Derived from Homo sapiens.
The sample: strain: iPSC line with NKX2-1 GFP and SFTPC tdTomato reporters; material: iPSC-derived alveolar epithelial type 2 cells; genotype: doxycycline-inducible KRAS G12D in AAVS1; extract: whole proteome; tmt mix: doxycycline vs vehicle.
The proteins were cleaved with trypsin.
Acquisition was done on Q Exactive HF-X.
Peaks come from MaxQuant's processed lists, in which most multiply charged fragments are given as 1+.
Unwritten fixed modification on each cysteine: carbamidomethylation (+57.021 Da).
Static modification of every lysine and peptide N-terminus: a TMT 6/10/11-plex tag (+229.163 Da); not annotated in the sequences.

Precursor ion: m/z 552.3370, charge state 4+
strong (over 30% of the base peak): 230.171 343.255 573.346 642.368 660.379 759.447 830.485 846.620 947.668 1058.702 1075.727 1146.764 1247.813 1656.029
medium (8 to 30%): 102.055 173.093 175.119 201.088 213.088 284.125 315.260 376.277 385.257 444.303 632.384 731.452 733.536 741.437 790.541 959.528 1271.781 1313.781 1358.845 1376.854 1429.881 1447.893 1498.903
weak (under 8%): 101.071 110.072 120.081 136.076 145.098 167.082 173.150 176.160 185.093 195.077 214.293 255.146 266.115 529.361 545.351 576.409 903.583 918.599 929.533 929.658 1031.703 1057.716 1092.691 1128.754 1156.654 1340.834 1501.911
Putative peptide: ITESVAETAQTIKK (prob. 99%)
Elemental formula: C89[13C]12H175N20[15N]3O30
Calculated mass: 2205.3189 Da
Precursor mass error: +0.0 ppm
Share of listed intensity explained: 79%
Cleavages seen: 13 of 13
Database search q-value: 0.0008
Protein match: Synapse-associated protein 1 (SYAP1, Q96A49)
Assignments: [(660.379, "b4"), (230.171, "cleaved tag"), (947.668, "y4"), (1075.727, "y5"), (642.368, "b4-H2O"), (759.447, "b5"), (1146.764, "y6"), (573.346, "b3"), (846.620, "y3"), (1247.813, "y7"), (1058.702, "y5-NH3"), (343.255, "b1"), (830.485, "b6"), (733.536, "y2"), (376.277, "y1"), (741.437, "b5-H2O"), (1376.854, "y8"), (315.260, "a1"), (1358.845, "y8-H2O"), (1447.893, "y9"), (102.055, "imm E"), (731.452, "a5"), (201.088, "internal-AE"), (444.303, "b2"), (959.528, "b7"), (173.093, "internal-TA"), (632.384, "a4"), (1429.881, "y9-H2O"), (529.361, "y5-H2O^2"), (145.098, "internal-TA-CO"), (1128.754, "y6-H2O"), (1057.716, "y5-H2O"), (545.351, "a3"), (101.071, "imm Q"), (929.658, "y4-H2O")]